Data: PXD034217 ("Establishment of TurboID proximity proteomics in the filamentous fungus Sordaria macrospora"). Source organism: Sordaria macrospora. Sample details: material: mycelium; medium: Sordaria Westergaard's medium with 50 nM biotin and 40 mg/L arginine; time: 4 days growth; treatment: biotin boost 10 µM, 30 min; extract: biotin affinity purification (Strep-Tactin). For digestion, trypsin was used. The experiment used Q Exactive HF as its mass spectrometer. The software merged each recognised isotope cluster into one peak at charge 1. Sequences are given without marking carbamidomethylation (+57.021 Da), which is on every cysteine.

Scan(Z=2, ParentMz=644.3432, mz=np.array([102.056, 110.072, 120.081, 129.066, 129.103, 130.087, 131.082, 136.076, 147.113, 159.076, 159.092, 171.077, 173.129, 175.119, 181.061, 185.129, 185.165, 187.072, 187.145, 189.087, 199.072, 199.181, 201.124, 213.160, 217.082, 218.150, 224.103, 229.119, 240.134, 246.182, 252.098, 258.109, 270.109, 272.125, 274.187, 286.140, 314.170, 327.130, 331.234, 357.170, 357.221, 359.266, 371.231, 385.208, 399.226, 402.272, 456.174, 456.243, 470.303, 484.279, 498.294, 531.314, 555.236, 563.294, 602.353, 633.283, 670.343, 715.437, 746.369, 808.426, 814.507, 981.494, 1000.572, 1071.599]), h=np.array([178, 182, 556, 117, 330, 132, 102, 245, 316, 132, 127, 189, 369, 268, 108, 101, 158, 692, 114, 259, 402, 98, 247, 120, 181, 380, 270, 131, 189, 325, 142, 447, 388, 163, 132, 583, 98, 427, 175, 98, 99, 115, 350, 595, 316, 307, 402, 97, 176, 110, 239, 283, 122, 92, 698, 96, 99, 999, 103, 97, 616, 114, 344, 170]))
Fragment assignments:
* 147.113 = y1
* 218.150 = y2
* 331.234 = y3
* 402.272 = y4
* 531.314 = y5
* 602.353 = y6
* 715.437 = y7
* 814.507 = y8
* 1000.572 = y10
* 1071.599 = y11
* 217.082 = b2
* 129.103 = y1-H2O
* 130.087 = y1-NH3
* 201.124 = y2-NH3
* 199.072 = b2-H2O
* 270.109 = b3-H2O
* 327.130 = b4-H2O
* 456.174 = b5-H2O
* 102.056 = a1
* 189.087 = a2
* 129.066 = AG internal
* 131.082 = SA-CO internal
* 159.076 = SA internal
* 185.129 = LA internal
* 185.165 = VL-CO internal
* 187.072 = GE internal
* 213.160 = VL internal
* 229.119 = EV internal
* 258.109 = AGE internal
* 272.125 = AEA internal
* 286.140 = GEV internal
* 314.170 = LAE internal
* 385.208 = LAEA internal
* 399.226 = GEVL internal
Likeliest peptide: ESAGEVLAEAIAK
Posterior probability: 0.99
Elemental formula: C55H94N14O21
Theoretical neutral mass: 1286.6718 Da
Mass error: +0.0 ppm
Intensity explained: 67%
Observed mass: 1286.672 Da